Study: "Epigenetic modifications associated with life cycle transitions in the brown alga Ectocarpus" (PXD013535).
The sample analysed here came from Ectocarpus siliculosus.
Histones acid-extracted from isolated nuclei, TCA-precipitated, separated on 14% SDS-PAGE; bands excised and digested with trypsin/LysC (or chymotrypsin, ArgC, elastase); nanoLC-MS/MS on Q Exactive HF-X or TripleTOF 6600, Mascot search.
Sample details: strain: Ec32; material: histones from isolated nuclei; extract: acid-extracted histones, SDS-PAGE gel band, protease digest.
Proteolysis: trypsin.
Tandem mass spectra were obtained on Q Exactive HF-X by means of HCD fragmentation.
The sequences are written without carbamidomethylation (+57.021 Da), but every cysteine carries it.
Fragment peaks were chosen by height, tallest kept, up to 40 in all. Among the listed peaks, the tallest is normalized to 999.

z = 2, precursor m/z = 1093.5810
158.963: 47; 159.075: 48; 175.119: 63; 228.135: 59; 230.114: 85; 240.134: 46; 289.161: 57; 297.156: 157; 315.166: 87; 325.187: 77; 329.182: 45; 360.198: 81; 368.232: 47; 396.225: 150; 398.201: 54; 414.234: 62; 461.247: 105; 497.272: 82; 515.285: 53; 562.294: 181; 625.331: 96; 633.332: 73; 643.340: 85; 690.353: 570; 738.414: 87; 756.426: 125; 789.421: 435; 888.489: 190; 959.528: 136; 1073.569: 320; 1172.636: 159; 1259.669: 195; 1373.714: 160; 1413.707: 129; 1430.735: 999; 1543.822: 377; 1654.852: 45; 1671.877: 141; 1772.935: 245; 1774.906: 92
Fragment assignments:
ion	m/z
y1+	175.12
y2+	289.16
y3+	360.20
y4+	461.25
y5+	562.29
y6+	633.33
y7+	690.35
y8+	789.42
y9+	888.49
y10+	959.53
y11+	1073.57
y12+	1172.64
y13+	1259.67
y14+	1373.71
y15+	1430.74
y16+	1543.82
y17+	1671.88
y18+	1772.94
b3+	228.14
b4+	315.17
b5+	414.23
b6+	515.29
b7+	643.34
b8+	756.43
y15-NH3+	1413.71
y17-NH3+	1654.85
b4-H2O+	297.16
b5-H2O+	396.23
b6-H2O+	497.27
b7-H2O+	625.33
b8-H2O+	738.41
int AS	159.08
int TQ	230.11
int VTQ	329.18
Possible peptides:
1. GVASVTQIGNSVNAVVGATTANR, 99%
Modified residues: none
Calculated mass: 2185.1451 Da
Mass error: +1.1 ppm
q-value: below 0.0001
Protein: PsbP C-terminal domain-containing protein (Esi_0368_0002, D8LLI1)
Residues: 253-275
Neutral mass: 2185.147 Da